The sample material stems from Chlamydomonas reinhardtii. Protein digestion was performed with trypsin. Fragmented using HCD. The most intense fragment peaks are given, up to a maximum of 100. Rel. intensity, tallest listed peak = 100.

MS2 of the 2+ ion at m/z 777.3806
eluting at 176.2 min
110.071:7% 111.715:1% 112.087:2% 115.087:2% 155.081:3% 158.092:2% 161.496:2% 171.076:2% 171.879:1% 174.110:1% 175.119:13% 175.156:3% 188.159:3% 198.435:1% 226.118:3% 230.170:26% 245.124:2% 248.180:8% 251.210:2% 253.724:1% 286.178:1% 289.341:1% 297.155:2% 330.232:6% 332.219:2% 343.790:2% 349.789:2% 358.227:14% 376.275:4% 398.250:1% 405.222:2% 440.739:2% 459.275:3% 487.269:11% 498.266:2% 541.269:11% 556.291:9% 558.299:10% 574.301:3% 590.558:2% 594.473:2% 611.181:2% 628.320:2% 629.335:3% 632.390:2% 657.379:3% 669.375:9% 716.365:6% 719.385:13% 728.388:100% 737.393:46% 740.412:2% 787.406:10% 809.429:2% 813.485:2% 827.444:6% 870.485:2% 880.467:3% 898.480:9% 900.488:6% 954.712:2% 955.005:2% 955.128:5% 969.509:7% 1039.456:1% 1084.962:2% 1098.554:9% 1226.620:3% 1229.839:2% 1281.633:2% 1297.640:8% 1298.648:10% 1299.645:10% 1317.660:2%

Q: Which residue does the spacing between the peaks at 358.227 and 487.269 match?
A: The spacing comes out at 129.042. That corresponds to glutamate (E), residue mass 129.043.

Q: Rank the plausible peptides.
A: [TMT6plex]-QES[Phospho]LASAPGAASR
How sure: very high, 99%

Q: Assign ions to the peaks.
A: 175.119 y(1) | 558.299 y(6) | 629.335 y(7) | 716.365 y(8) | 787.406 y(9) | 900.488 y(10) | 358.227 b(1) | 487.269 b(2) | 158.092 y(1)-NH3 | 245.124 y(2)-NH3 | 541.269 y(6)-NH3 | 969.509 y(11)-H3PO4 | 1098.554 y(12)-H3PO4 | 556.291 b(3)-H3PO4 | 669.375 b(4)-H3PO4 | 740.412 b(5)-H3PO4 | 827.444 b(6)-H3PO4 | 898.480 b(7)-H3PO4 | 330.232 a(1) | 459.275 a(2) | 728.388 parent-H3PO4(2+) | 155.081 int PG | 226.118 int APG | 297.155 int APGA | 112.087 imm(R-NH3) | 230.170 whole tag

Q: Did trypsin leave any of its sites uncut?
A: No missed cleavages.

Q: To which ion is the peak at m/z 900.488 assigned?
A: m/z 900.488 corresponds to y(10), i.e. the last 10 residues (LASAPGAASR), charge 1+.

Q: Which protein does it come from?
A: Uncharacterized protein (CHLRE_16g682850v5, A0A2K3CUY1), residues 485 to 497.

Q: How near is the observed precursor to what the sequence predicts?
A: By calculation the m/z is 777.3797, which means an error of +1.1 ppm.